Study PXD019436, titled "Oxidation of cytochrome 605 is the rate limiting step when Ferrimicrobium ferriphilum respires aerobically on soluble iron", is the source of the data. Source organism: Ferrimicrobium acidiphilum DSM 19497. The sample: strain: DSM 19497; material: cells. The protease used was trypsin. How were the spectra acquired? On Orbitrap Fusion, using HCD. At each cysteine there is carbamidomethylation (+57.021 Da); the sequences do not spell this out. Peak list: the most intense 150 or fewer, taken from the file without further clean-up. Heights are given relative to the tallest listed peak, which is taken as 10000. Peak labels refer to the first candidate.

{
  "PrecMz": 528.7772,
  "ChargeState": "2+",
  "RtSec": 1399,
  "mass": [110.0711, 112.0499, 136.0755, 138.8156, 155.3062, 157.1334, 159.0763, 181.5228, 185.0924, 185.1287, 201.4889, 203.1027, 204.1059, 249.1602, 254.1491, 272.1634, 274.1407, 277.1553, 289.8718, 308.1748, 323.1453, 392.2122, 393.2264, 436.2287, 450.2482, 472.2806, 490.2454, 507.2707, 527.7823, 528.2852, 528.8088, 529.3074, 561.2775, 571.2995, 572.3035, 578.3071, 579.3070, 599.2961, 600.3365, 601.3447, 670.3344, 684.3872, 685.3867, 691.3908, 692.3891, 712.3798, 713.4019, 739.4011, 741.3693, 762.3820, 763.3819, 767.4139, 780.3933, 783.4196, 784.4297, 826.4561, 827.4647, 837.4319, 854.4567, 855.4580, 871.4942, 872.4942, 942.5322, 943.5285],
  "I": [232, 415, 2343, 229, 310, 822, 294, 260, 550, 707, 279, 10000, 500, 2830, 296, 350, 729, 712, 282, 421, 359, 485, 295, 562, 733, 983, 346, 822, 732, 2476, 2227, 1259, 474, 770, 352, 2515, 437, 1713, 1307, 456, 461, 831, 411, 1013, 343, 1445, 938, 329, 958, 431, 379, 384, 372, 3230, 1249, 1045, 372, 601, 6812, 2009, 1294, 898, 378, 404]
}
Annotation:
| m/z | ion |
|---|---|
| 203.1027 | y2 |
| 274.1407 | y3 |
| 277.1553 | b2 |
| 599.2961 | b5 |
| 712.3798 | b6 |
| 783.4196 | b7 |
| 392.2122 | b7²⁺ |
| 854.4567 | b8 |
| 185.0924 | y2-H2O |
| 837.4319 | b8-NH3 |
| 249.1602 | a2 |
| 571.2995 | a5 |
| 684.3872 | a6 |
| 826.4561 | a8 |
| 157.1334 | internal IA-CO |
| 185.1287 | internal IA |
| 308.1748 | internal GHI |
| 323.1453 | internal QGH |
| 393.2264 | internal HIAA |
| 436.2287 | internal LQGH |
| 110.0711 | immonium H |
| 136.0755 | immonium Y |
| 204.1059 | y2+i |
| 572.3035 | a5+i |
| 685.3867 | a6+i |
| 784.4297 | b7+i |
| 827.4647 | a8+i |
| 855.4580 | b8+i |
Sequence: YLQGHIAAPS (confidence 99%)
Monoisotopic mass: 1055.5400 Da; Precursor mass error: -0.1 ppm; Explained intensity: 62%; Peptide ends: one end was not made by the enzyme